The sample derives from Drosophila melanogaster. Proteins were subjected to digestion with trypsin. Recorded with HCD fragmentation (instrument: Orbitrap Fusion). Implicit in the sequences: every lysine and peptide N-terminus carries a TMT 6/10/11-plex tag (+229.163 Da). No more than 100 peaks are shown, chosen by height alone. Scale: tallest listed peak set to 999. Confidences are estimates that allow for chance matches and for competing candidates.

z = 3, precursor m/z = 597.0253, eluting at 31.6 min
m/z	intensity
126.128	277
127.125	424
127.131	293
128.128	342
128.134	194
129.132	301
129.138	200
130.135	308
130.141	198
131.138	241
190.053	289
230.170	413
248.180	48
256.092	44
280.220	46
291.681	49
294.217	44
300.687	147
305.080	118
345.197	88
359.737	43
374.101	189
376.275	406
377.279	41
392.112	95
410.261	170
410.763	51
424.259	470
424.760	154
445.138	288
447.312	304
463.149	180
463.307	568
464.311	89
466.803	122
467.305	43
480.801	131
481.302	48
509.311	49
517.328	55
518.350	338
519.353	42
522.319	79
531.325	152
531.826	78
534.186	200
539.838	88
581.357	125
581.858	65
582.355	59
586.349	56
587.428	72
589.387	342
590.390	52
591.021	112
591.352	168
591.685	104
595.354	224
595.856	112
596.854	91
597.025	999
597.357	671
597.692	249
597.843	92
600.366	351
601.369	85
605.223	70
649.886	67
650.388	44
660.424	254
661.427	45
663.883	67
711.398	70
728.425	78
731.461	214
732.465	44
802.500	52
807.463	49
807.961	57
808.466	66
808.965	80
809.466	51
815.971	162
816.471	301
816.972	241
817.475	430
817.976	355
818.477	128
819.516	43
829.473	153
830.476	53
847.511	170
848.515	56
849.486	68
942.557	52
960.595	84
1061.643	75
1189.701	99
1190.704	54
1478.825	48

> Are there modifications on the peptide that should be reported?
Nope.

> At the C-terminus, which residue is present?
Lysine, symbol K.

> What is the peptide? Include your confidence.
1. KMEITQHSK, probability 99%

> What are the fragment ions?
126.13 (reporter), 127.13 (reporter), 127.13 (reporter), 128.13 (reporter), 128.13 (reporter), 129.13 (reporter), 129.14 (reporter), 130.14 (reporter), 130.14 (reporter), 131.14 (reporter), 230.17 (intact tag), 291.68 (y3-H2O 2+), 294.22 (b1 2+), 300.69 (y3 2+), 359.74 (b2 2+), 376.28 (y1), 377.28 (y1 M+1), 424.26 (b3 2+), 424.76 (b3 2+ M+1), 463.31 (y2), 464.31 (y2 M+1), 480.80 (b4 2+), 481.30 (b4 2+ M+1), 522.32 (b5-H2O 2+), 531.33 (b5 2+), 531.83 (b5 2+ M+1), 582.36 (y3-H2O), 586.35 (b6-H2O 2+), 587.43 (b1), 591.02 (precursor-H2O 3+), 591.35 (precursor-NH3 3+), 591.69 (precursor-NH3 3+ M+1), 595.35 (b6 2+), 595.86 (b6 2+ M+1), 597.03 (precursor 3+), 597.36 (precursor 3+ M+1), 597.69 (precursor 3+ M+2), 600.37 (y3), 601.37 (y3 M+1), 663.88 (b7 2+), 711.40 (y4-NH3), 728.43 (y4), 819.52 (a3), 829.47 (y5), 830.48 (y5 M+1), 847.51 (b3), 848.52 (b3 M+1), 942.56 (y6), 960.60 (b4), 1061.64 (b5), 1189.70 (b6), 1190.70 (b6 M+1)

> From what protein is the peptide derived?
Large ribosomal subunit protein eL43 (RpL37A, Q9VMU4), residues 28 to 36.

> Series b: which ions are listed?
b1, b2, b3, b4, b5, b6 and b7.

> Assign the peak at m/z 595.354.
The ion b6 2+ gives the peak at m/z 595.354; it corresponds to the first 6 residues (KMEITQ), charge 2+.

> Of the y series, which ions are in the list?
y1, y2, y3, y4, y5 and y6.